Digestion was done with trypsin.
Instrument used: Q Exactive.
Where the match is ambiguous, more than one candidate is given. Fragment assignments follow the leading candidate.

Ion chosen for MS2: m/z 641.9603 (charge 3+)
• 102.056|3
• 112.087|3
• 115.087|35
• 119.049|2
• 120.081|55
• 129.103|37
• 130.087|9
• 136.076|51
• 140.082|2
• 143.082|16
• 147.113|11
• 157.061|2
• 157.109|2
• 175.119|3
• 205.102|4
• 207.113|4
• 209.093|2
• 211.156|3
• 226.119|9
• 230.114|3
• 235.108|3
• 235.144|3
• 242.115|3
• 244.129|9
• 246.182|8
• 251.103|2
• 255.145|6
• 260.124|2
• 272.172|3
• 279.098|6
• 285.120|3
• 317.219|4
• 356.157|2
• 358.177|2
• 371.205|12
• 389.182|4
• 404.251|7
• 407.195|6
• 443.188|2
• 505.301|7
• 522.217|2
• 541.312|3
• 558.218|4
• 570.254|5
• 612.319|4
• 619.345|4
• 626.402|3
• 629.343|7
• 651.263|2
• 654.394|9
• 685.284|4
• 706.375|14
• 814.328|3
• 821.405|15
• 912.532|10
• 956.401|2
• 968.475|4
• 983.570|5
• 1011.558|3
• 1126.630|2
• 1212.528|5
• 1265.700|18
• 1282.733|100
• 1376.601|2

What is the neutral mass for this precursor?
By the relation M = (m/z − 1.00728) × 3, M is 1922.859 Da.

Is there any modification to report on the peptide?
None to report.

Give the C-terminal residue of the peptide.
The residue is lysine (K).

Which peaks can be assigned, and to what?
147.113 y1, 246.182 y2, 317.219 y3, 404.251 y4, 505.301 y5, 619.345 y6, 706.375 y7, 821.405 y8, 968.475 y9, 143.082 b2, 956.401 b8, 129.103 y1-H2O, 130.087 y1-NH3, 115.087 a2, 207.113 int(AY-CO), 235.108 int(AY), 242.115 int(TSA-H2O), 244.129 int(DK), 251.103 int(YD-CO), 260.124 int(TSA), 279.098 int(YD), 407.195 int(YDK), 522.217 int(DKYD), 570.254 int(YDKY), 102.056 imm. E, 120.081 imm. F, 136.076 imm. Y

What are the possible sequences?
AAYDKYDEFDSNTSAVK (99%)